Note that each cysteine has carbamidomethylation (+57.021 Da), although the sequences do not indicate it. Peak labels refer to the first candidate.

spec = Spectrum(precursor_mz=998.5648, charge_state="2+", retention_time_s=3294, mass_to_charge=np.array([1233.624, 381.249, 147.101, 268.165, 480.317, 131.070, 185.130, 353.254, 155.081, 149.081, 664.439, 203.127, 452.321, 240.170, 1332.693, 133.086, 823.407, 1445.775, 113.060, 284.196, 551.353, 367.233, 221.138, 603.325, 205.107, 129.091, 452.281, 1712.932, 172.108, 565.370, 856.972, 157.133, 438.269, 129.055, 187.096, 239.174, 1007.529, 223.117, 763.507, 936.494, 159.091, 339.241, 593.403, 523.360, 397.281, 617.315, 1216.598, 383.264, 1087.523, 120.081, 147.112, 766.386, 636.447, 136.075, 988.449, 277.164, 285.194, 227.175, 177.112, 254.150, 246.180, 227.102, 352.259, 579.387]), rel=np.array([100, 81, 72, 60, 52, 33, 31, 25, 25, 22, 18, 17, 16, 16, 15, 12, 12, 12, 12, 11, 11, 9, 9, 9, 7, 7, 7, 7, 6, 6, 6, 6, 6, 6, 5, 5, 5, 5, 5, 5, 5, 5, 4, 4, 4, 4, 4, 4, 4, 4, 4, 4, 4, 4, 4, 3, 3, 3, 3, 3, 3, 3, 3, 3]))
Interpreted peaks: 1233.624 [y11], 381.249 [b4], 268.165 [internal AVP], 480.317 [internal PGILV], 185.130 [b2], 353.254 [a4], 155.081 [internal PG], 664.439 [b7], 1332.693 [y12], 823.407 [y7], 1445.775 [y13], 284.196 [b3], 551.353 [b6], 367.233 [internal VPGI], 603.325 [y5], 1712.932 [y16], 856.972 [y16^2+], 157.133 [a2], 438.269 [b5], 1007.529 [y9], 763.507 [b8], 936.494 [y8], 159.091 [Imm-W], 523.360 [a6], 617.315 [y11^2+], 1216.598 [y11-NH3], 383.264 [internal GILV], 147.112 [y1], 766.386 [y6], 636.447 [a7], 136.075 [Imm-Y], 227.175 [internal IL], 254.150 [internal VPG], 246.180 [y2], 227.102 [internal PE]
What it could be:
  LAVPGILVPEALGYGNWVK | firm
Modified residues: none; Elemental formula: C96H150N22O24; Share of listed intensity explained: 65%; Backbone bonds with an ion: 14 of 18; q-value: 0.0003; Organism: Arabidopsis thaliana; Precursor neutral mass: 1995.115 Da; Peptide ends: one end was not made by the enzyme; Order taken from the database: L1-A2, P9-E10, G15-W17

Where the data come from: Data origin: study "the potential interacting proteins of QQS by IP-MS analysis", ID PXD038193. Species: Arabidopsis thaliana. Sample conditions: material: anthers; time: flower stage 12-15; genotype: wild type; extract: anti-FLAG immunoprecipitation. The proteins had been digested by trypsin. These are HCD spectra acquired on LTQ.